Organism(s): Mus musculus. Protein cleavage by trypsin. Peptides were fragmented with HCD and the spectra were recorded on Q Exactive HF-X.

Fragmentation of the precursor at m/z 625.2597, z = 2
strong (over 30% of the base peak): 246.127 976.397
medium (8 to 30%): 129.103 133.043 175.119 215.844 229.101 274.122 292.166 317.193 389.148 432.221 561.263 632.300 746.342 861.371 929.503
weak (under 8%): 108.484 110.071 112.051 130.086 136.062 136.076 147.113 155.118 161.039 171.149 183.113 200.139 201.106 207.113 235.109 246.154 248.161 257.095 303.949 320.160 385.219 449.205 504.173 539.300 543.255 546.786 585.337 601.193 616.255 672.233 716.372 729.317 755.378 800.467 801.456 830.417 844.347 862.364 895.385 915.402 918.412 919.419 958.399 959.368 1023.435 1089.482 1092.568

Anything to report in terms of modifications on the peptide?
Yes; carbamidomethylation on C1.

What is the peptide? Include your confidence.
C(+57.02)LDDNAEDAAR [high, 99%]

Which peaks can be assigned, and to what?
246.13 (a2), 976.40 (y9), 861.37 (y8), 274.12 (b2), 746.34 (y7), 133.04 (a1), 561.26 (y5), 317.19 (y3), 632.30 (y6), 175.12 (y1), 389.15 (b3), 432.22 (y4), 616.26 (precursor-18^2), 959.37 (y9-17), 504.17 (b4), 246.15 (y2), 1089.48 (y10), 543.26 (y5-18), 601.19 (b5-17), 729.32 (y7-17), 672.23 (b6-17), 844.35 (y8-17)

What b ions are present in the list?
b2, b3 and b4.

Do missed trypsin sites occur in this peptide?
Zero missed sites.